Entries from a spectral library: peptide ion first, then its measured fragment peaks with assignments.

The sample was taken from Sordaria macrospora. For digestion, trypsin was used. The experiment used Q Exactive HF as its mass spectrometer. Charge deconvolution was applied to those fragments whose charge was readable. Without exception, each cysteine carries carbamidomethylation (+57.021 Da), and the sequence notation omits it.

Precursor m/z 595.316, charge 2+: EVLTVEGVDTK
84.045, 16 E-H2O immonium
84.081, 27 K-NH3 immonium
86.097, 100 L/I immonium
101.072, 6
102.055, 13 a1
104.053, 5
110.072, 11
120.081, 19
129.066, 9
129.102, 31 y1-H2O
130.087, 13 y1-NH3
133.043, 3
136.076, 8
141.103, 8
147.113, 28 y1
155.118, 2
156.077, 7
157.109, 2
159.092, 8
169.098, 3
173.129, 3
175.119, 12
183.113, 13
185.165, 14 internal-VL-CO
186.124, 28
187.108, 3
187.144, 8 internal-LT-CO
197.128, 6 internal-LT-H2O
200.139, 8
201.124, 32 a2
204.134, 3
211.108, 6 b2-H2O
212.103, 3
213.159, 5 internal-VL
214.119, 13
215.139, 8 internal-LT
224.284, 2
228.136, 3
229.118, 13 b2
230.079, 2
230.150, 6 y2-H2O
231.116, 3
232.075, 2
240.098, 8
248.161, 29 y2
258.109, 6
301.114, 3
325.187, 2
345.158, 6
361.244, 2
407.229, 6
425.239, 3 b4-H2O
484.287, 3
485.289, 3
519.279, 3 y5
648.321, 8 y6
746.392, 5
747.390, 6 y7
771.329, 2
810.448, 3
828.463, 6
848.428, 6 y8
941.535, 6
961.516, 3 y9
Probability correct: 90%

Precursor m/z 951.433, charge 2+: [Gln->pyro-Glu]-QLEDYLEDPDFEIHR
136.076, 46 Y immonium
141.103, 3
147.113, 1
157.098, 3
159.092, 1
169.098, 4
173.129, 6
175.119, 22 y1
197.129, 14 a2
199.073, 1
199.108, 7
201.125, 4
213.089, 3 internal-DP
215.140, 2 internal-LE-CO
225.124, 17 b2
227.066, 8 internal-ED-H2O
227.103, 22
243.135, 5 internal-LE
245.077, 38 internal-ED
249.160, 8 internal-YL-CO
251.103, 11 internal-DY-CO
259.093, 6
277.105, 2
277.155, 6 internal-YL
279.098, 6 internal-DY
312.178, 16 y2
316.150, 2
326.172, 3 a3
342.203, 3
344.125, 1
354.166, 24 b3
358.162, 4 internal-LED
374.156, 32
390.130, 1 internal-EDY-H2O
392.182, 2 internal-DYL
405.177, 3
408.141, 4 internal-EDY
423.188, 8
425.263, 13 y3
441.197, 6 a4
451.182, 8 b4-H2O
469.194, 94 b4
489.197, 2 internal-PDFE
489.272, 1
505.196, 1
516.294, 1
521.227, 4 internal-LEDY
554.306, 7 y4
586.250, 5
604.263, 21 a5
632.256, 22 b5
699.330, 3
701.375, 32 y5
727.341, 1
745.341, 3 b6
816.404, 3 y6
896.421, 2 y7-NH3
913.455, 100 y7
1028.480, 24 y8
1112.583, 3
1139.499, 6
1157.521, 23 y9
1241.605, 2
1270.608, 9 y10
Probability correct: 99%

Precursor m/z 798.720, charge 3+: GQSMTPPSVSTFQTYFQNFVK
165.104, 15
169.061, 72 b2-NH3
171.114, 18
173.058, 12
175.119, 60
183.151, 29
185.092, 17
186.088, 100 b2
191.086, 19
199.182, 17
211.145, 16
219.081, 20
221.129, 16
223.156, 16
226.084, 19
228.135, 23
237.124, 15
238.083, 17
242.151, 15
243.110, 76
246.182, 31 y2
255.110, 59 b3-H2O
273.120, 61 b3
276.134, 41
282.144, 38 internal-PPS
287.137, 19
310.155, 16
311.137, 17
320.128, 28 internal-SMT
356.196, 35
360.201, 26
363.205, 23
376.115, 19
376.166, 14
380.210, 15
381.214, 49 internal-PPSV
387.272, 16
390.180, 19 internal-FQN
393.251, 19 y3
412.198, 25
450.237, 16
468.247, 22 internal-PPSVS
471.208, 32
475.229, 18
487.201, 24 b5-H2O
505.210, 26 b5
507.298, 40 y4
511.276, 13
533.271, 13
551.284, 22
570.286, 20
588.308, 27
635.355, 35 y5
716.372, 46
782.421, 82 y6
829.460, 40
844.422, 27
927.470, 14
928.492, 27
942.543, 38
945.481, 70 y7
1046.535, 55 y8
1157.574, 15 y9-NH3
1174.588, 16 y9
Probability correct: 99%

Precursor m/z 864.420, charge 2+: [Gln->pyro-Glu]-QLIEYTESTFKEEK
120.081, 36 F immonium
128.664, 5
129.103, 54 y1-H2O
130.065, 12
130.087, 28 y1-NH3
132.081, 7
136.076, 69 Y immonium
143.119, 13
147.113, 33 y1
155.082, 7
159.078, 12
159.092, 67
171.112, 5
175.120, 64
180.427, 5
183.113, 5
187.072, 24
197.129, 9 a2
213.088, 7 internal-TE-H2O
215.140, 13 internal-IE-CO
226.119, 12
230.758, 6
231.098, 34 internal-TE
237.125, 6 internal-YT-CO
243.134, 100 internal-IE
247.108, 11 internal-YT-H2O
258.145, 12 y2-H2O
265.118, 23 internal-YT
275.102, 7
276.155, 7 y2
283.141, 7
302.103, 6
310.214, 40 a3
330.166, 30
338.208, 90 b3
347.206, 8
358.141, 5
370.171, 6
387.189, 10 y3-H2O
405.196, 16 y3
464.249, 22 internal-STFK
467.250, 40 b4
498.341, 28
533.292, 10 y4
590.292, 7
612.382, 6
633.343, 5
663.502, 5
691.828, 5
725.461, 9
762.337, 8
781.415, 5 y6
854.499, 10
868.440, 22 y7
925.396, 12
937.434, 9
997.475, 11 y8
1098.530, 37 y9
1103.538, 7
1261.586, 9 y10
1284.690, 8
1557.538, 21
Probability correct: 99%